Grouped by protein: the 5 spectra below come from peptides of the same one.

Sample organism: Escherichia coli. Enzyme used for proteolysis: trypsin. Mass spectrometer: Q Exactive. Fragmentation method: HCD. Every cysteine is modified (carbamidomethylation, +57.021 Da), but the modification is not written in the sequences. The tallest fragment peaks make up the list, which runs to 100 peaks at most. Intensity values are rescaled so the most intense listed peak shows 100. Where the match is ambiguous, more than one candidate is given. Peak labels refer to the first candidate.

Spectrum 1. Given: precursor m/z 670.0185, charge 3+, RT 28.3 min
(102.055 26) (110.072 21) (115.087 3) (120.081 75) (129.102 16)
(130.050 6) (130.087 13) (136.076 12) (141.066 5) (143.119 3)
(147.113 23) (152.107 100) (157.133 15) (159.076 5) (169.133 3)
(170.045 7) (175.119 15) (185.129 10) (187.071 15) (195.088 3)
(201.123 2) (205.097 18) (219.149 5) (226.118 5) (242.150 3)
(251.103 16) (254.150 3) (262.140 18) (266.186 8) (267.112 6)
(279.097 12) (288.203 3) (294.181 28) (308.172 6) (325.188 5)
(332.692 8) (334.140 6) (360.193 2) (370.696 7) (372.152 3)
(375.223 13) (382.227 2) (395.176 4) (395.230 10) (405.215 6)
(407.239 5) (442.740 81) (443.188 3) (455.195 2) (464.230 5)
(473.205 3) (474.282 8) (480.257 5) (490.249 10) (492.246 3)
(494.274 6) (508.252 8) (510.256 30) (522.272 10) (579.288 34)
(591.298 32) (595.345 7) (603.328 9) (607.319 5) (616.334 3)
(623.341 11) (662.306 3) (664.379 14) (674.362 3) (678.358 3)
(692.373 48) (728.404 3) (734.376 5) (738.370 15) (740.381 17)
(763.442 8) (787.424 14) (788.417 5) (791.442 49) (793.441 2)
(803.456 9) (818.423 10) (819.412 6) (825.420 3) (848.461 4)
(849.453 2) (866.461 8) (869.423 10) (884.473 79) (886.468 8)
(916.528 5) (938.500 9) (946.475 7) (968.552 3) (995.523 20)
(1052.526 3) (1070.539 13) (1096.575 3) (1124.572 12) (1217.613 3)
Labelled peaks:
y1 +K: 147.113
y2 +D: 262.140
y3 +I: 375.223
y4 +D: 490.249
y5 +T: 591.298
y6 +K(+68.03): 787.424
y7 +P: 884.473
y7 2+: 442.740
y9 +GE: 1070.539
y10 +F: 1217.613
b2 +AL: 185.129
b5 +AEH: 522.272
b6 +G: 579.288
b7 +I: 692.373
b8 +V: 791.442
b9 +F: 938.500
b10 +G: 995.523
b11 +E: 1124.572
y1-H2O: 129.102
y1-NH3: 130.087
y7-H2O: 866.461
y9-H2O: 1052.526
b7-H2O: 674.362
a2: 157.133
a5: 494.274
a7: 664.379
a8: 763.442
a11: 1096.575
GE-CO internal: 159.076
GE internal: 187.071
HG internal: 195.088
FG internal: 205.097
PK(+68.03)-CO internal: 266.186
PK(+68.03) internal: 294.181
HGI internal: 308.172
FGE internal: 334.140
PK(+68.03)T internal: 395.230
HGIV internal: 407.239
PK(+68.03)TD internal: 510.256
PK(+68.03)TDI internal: 623.341
PK(+68.03)TDID internal: 738.370
immonium E: 102.055
immonium H: 110.072
immonium F: 120.081
Leading candidate: ALAEHGIVFGEPK(+68.03)TDIDK - 99%

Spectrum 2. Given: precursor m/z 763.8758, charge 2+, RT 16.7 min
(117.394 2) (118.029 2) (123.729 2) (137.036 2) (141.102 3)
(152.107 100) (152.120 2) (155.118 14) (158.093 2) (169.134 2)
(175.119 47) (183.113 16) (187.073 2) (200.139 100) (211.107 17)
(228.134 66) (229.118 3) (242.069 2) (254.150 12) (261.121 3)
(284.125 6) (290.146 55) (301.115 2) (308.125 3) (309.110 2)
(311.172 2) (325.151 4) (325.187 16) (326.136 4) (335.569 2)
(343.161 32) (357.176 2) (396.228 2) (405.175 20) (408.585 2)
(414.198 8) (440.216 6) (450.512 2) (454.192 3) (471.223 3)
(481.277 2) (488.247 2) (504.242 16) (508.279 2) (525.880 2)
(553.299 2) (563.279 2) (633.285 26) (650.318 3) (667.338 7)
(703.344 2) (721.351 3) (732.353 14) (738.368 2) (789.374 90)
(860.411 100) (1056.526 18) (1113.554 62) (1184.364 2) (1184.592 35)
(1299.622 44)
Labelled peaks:
y1 +R: 175.119
y2 +D: 290.146
y3 +D: 405.175
y4 +V: 504.242
y5 +E: 633.285
y6 +V: 732.353
y7 +G: 789.374
y8 +A: 860.411
y9 +K(+68.03): 1056.526
y10 +G: 1113.554
y11 +A: 1184.592
y12 +D: 1299.622
y12 2+: 650.318
b2 +NL: 228.134
b3 +D: 343.161
b4 +A: 414.198
b5 +G: 471.223
b6 +K(+68.03): 667.338
y1-NH3: 158.093
b2-NH3: 211.107
b3-H2O: 325.151
b3-NH3: 326.136
b5-NH3: 454.192
b7-NH3: 721.351
a2: 200.139
DA internal: 187.073
LD internal: 229.118
GK(+68.03) internal: 254.150
AGK(+68.03) internal: 325.187
LDAG internal: 357.176
DAGK(+68.03) internal: 440.216
Leading candidate: NLDAGK(+68.03)AGVEVDDR - 99%

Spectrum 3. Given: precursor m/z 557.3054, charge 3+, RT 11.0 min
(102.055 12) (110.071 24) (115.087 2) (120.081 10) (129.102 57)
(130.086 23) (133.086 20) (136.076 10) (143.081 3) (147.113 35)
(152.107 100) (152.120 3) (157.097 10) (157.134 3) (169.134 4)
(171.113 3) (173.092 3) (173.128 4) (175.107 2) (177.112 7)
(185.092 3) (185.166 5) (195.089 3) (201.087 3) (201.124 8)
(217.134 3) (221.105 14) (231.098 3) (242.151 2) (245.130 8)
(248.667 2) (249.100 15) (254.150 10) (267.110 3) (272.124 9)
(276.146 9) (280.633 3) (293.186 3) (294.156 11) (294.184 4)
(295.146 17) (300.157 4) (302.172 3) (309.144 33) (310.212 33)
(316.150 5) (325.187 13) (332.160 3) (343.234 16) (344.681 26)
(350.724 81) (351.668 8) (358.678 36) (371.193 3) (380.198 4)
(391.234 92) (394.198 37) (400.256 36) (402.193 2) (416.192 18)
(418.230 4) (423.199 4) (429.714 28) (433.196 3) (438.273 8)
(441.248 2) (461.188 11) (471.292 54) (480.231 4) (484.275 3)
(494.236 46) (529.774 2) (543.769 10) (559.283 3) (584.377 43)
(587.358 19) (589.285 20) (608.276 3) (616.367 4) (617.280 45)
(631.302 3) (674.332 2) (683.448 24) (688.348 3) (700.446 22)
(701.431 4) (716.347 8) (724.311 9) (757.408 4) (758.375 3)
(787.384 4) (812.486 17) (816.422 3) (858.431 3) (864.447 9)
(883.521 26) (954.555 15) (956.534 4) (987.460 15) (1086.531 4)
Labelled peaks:
y1 +K: 147.113
y2 +K(+68.03): 343.234
y3 +G: 400.256
y4 +A: 471.292
y5 +I: 584.377
y6 +V: 683.448
y7 +E: 812.486
y8 +A: 883.521
y9 +A: 954.555
y14 2+: 757.408
b2 +GV: 157.097
b3 +H: 294.156
b4 +E: 423.199
b6 +GH: 617.280
b6 2+: 309.144
b7 +V: 716.347
b7 2+: 358.678
b8 +A: 787.384
b8 2+: 394.198
b9 +A: 858.431
b9 2+: 429.714
b10 +E: 987.460
b10 2+: 494.236
b11 +V: 1086.531
b11 2+: 543.769
y1-NH3: 130.086
b3-H2O: 276.146
a2: 129.102
a6: 589.285
a7: 688.348
AA-CO internal: 115.087
AA internal: 143.081
VA internal: 171.113
AE-CO internal: 173.092
GH internal: 195.089
AE internal: 201.087
VAA internal: 242.151
HE-H2O internal: 249.100
GK(+68.03) internal: 254.150
HE internal: 267.110
AAE internal: 272.124
AEV internal: 300.157
AGK(+68.03) internal: 325.187
VAAE internal: 371.193
IAGK(+68.03) internal: 438.273
HEGH internal: 461.188
immonium E: 102.055
immonium H: 110.071
Leading candidate: GVHEGHVAAEVIAGK(+68.03)K - 99%

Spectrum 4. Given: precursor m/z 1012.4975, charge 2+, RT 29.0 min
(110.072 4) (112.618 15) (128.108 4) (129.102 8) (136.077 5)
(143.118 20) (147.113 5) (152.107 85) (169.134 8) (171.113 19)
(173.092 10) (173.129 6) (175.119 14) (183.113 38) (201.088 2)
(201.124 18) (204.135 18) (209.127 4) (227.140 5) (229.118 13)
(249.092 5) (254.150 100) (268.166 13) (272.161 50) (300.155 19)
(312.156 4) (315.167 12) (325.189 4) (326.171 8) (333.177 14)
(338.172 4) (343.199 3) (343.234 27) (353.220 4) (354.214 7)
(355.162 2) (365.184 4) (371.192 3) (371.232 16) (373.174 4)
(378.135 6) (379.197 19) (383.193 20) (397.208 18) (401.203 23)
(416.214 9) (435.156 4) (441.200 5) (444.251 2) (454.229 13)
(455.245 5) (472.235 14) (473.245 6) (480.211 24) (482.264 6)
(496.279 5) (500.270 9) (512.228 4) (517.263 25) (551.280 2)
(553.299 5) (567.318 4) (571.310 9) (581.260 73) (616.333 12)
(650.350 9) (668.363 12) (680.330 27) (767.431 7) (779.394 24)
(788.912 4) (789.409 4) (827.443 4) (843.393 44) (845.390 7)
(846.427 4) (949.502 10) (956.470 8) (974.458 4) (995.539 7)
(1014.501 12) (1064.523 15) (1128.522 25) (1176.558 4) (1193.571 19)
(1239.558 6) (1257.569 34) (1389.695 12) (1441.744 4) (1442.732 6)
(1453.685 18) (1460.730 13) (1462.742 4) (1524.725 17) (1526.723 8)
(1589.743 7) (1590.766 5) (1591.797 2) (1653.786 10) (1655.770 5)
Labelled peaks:
y1 +K: 147.113
y2 +G: 204.135
y3 +E: 333.177
y4 +M(+15.99): 480.211
y5 +T: 581.260
y6 +V: 680.330
y7 +Y: 843.393
y8 +I: 956.470
y10 +DG: 1128.522
y11 +E: 1257.569
y12 +K(+68.03): 1453.685
y13 +A: 1524.725
b2 +VT: 201.124
b3 +A: 272.161
b4 +V: 371.232
b5 +E: 500.270
b6 +A: 571.310
b7 +K(+68.03): 767.431
y1-H2O: 129.102
y3-H2O: 315.167
y4-CH4SO: 416.214
y5-CH4SO: 517.263
y6-CH4SO: 616.333
y7-CH4SO: 779.394
y9-CH4SO: 949.502
y10-CH4SO: 1064.523
y11-CH4SO: 1193.571
y11-H2O: 1239.558
y12-CH4SO: 1389.695
y13-CH4SO: 1460.730
b2-H2O: 183.113
b3-H2O: 254.150
b4-H2O: 353.220
b5-H2O: 482.264
b6-H2O: 553.299
a2: 173.129
a4: 343.234
AV-CO internal: 143.118
AV internal: 171.113
TA internal: 173.092
EA internal: 201.088
VE internal: 229.118
TM(+15.99) internal: 249.092
AK(+68.03) internal: 268.166
AVE internal: 300.155
K(+68.03)E internal: 326.171
AVEA internal: 371.192
TM(+15.99)E internal: 378.135
EAK(+68.03)-H2O internal: 379.197
EAK(+68.03) internal: 397.208
TAVE internal: 401.203
TM(+15.99)EG internal: 435.156
K(+68.03)ED internal: 441.200
VEAK(+68.03) internal: 496.279
immonium Y: 136.077
Leading candidate: VTAVEAK(+68.03)EDGIYVTM(+15.99)EGK - 99%

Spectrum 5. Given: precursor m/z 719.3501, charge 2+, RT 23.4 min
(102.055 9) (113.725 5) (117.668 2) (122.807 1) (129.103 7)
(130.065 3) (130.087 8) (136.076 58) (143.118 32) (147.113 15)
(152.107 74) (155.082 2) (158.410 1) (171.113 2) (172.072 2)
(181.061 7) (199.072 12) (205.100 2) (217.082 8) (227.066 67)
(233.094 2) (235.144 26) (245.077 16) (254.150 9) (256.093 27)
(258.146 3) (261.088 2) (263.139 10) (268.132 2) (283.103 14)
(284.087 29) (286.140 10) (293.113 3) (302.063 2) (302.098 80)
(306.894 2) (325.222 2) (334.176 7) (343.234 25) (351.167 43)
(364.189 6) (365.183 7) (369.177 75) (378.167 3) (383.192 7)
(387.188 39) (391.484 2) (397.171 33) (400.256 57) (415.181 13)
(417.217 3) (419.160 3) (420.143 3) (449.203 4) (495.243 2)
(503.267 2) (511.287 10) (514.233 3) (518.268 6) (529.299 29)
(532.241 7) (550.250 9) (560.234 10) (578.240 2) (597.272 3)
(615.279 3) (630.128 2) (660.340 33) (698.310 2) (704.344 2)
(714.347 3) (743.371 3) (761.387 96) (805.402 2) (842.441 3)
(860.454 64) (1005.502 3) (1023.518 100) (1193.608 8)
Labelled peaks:
y1 +K: 147.113
y2 +K(+68.03): 343.234
y3 +G: 400.256
y4 +E: 529.299
y5 +M: 660.340
y6 +T: 761.387
y7 +V: 860.454
y8 +Y: 1023.518
b2 +ED: 245.077
b3 +G: 302.098
b4 +I: 415.181
b5 +Y: 578.240
y1-H2O: 129.103
y1-NH3: 130.087
y2-H2O: 325.222
y4-H2O: 511.287
y6-H2O: 743.371
y7-H2O: 842.441
y8-H2O: 1005.502
b2-H2O: 227.066
b3-H2O: 284.087
b4-H2O: 397.171
b5-H2O: 560.234
a1: 102.055
a2: 217.082
a4: 387.188
a5: 550.250
GI-CO internal: 143.118
GI internal: 171.113
TM-CO internal: 205.100
TM internal: 233.094
YV-CO internal: 235.144
GK(+68.03) internal: 254.150
ME internal: 261.088
YV internal: 263.139
DGI internal: 286.140
GIY internal: 334.176
YVT internal: 364.189
EGK(+68.03)-H2O internal: 365.183
EGK(+68.03) internal: 383.192
TMEG internal: 419.160
DGIY internal: 449.203
MEGK(+68.03) internal: 514.233
immonium Y: 136.076
Leading candidate: EDGIYVTMEGK(+68.03)K - 99%

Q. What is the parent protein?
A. Dihydrolipoyl dehydrogenase (lpdA, P0A9P2).

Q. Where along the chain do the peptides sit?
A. ALAEHGIVFGEPKTDIDK (68-85), VTAVEAKEDGIYVTMEGK (238-255), EDGIYVTMEGKK (245-256), NLDAGKAGVEVDDR (279-292), GVHEGHVAAEVIAGKK (324-339).

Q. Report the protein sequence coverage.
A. That is 67 of 474 residues, so 14%.